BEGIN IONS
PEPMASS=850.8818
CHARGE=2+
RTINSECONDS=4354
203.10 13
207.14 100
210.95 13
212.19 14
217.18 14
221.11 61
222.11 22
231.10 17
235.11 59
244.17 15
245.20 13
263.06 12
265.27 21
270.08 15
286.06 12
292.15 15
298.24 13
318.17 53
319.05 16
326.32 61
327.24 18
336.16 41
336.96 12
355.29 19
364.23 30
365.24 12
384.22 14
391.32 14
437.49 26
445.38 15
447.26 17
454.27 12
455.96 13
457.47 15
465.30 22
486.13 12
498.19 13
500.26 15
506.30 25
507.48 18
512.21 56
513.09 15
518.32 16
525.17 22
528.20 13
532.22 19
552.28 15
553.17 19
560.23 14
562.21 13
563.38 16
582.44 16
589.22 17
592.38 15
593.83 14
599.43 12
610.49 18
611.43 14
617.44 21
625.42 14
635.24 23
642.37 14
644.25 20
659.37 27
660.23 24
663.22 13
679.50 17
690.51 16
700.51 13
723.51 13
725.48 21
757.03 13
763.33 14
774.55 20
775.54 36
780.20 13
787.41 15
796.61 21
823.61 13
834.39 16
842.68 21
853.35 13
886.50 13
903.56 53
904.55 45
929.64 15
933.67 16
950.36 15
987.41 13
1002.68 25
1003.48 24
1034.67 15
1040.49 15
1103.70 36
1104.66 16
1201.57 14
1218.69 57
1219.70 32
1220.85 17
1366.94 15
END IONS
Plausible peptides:
#1 AYTFDTVEDFWGLH (very high)
Modified residues: none
Molecular formula: C81H105N17O24
Calculated monoisotopic mass: 1699.7518 Da
Precursor error: -1.6 ppm
Cleavages seen: 10 of 13
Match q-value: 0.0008
From protein: Eukaryotic translation initiation factor isoform 4E (EIF(ISO)4E, O04663)
Location: 53-66
Neutral mass: 1699.749 Da
Cleavage: one end was not made by the enzyme
Stretches of unproven order: A1-Y2, G12-H14
Fragment ions: 207.14 a2+ | 217.18 b2-H2O+ | 235.11 b2+ | 318.17 b3-H2O+ | 326.32 y3+ | 336.16 b3+ | 465.30 b4-H2O+ | 512.21 y4+ | 513.09 y4+ M+1 | 659.37 y5+ | 774.55 y6+ | 903.56 y7+ | 1002.68 y8+ | 1103.70 y9+ | 1104.66 y9+ M+1 | 1218.69 y10+ | 1219.70 y10+ M+1

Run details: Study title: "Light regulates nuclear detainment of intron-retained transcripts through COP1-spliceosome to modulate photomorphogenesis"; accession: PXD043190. The sample is from Arabidopsis thaliana. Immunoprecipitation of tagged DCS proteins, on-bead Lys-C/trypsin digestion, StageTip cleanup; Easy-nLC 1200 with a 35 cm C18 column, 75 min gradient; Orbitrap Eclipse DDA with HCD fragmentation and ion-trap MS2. Recorded for this sample: genotype: DCS4 overexpression (Flag tag); treatment: immunoprecipitation bait DCS4 (Flag tag). Enzymatic digestion was performed using trypsin. Fragmented by HCD. The fragment scans are low resolution (about ±0.5 m/z).